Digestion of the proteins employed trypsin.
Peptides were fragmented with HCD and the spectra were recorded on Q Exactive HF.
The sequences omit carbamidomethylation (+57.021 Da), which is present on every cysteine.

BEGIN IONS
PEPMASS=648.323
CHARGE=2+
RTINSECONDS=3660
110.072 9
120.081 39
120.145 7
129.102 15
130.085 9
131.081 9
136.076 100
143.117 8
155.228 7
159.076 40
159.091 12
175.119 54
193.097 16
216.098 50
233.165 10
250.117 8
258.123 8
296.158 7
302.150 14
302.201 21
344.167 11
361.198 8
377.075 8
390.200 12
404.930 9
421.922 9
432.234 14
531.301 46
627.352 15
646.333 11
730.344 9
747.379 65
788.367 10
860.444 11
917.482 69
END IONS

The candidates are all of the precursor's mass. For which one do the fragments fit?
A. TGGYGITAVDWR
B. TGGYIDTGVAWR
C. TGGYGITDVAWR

It's C: TGGYGITDVAWR.

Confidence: very high, 99%
Fragment annotation: {"immonium Y": 136.076, "y8": 917.482, "y6": 747.379, "y1": 175.119, "b3": 216.098, "y4": 531.301, "b2": 159.076, "y3": 432.234, "immonium W": 159.091, "y5": 646.333, "y2-NH3": 344.167, "a2": 131.081, "y6-NH3": 730.344, "internal AW": 258.123, "y2": 361.198}